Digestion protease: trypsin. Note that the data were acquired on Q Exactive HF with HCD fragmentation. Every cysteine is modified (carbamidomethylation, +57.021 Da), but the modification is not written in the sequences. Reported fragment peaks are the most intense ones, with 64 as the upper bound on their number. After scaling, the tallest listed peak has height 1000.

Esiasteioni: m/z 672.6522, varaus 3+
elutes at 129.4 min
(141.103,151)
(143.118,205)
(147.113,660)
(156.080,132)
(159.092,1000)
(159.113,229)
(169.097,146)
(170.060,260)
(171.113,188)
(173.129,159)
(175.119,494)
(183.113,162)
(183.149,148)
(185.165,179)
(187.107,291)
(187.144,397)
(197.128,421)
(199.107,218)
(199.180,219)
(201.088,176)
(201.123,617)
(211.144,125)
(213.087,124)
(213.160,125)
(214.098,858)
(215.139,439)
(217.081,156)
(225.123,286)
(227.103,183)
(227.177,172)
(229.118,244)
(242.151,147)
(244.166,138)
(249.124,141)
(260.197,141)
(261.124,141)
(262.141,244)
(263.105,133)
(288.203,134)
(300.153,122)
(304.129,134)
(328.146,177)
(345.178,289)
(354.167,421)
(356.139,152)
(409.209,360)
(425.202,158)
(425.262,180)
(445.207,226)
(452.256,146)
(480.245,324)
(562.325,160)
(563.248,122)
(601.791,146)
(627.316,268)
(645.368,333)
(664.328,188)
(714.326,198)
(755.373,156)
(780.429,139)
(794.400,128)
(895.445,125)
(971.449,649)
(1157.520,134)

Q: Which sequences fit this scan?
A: (pyro)-QLEAFQNSGYDAFHHLR
Match probability: 99%

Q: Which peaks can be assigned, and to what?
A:
175.119,y(1)
288.203,y(2)
425.262,y(3)
562.325,y(4)
780.429,y(6)
895.445,y(7)
601.791,y(10)^2
225.123,b(2)
354.167,b(3)
425.202,b(4)
714.326,y(12)-NH3^2
197.128,a(2)

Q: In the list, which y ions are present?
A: y1, y2, y3, y4, y6, y7 and y10.

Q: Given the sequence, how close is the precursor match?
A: That is an error of +3.1 ppm, since the calculated m/z is 672.6501.

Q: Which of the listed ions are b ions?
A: b2, b3 and b4.

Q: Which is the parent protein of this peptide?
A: Uncharacterized protein (CELE_F54D5.5, Q5FC73, Caenorhabditis elegans), residues 317 to 333.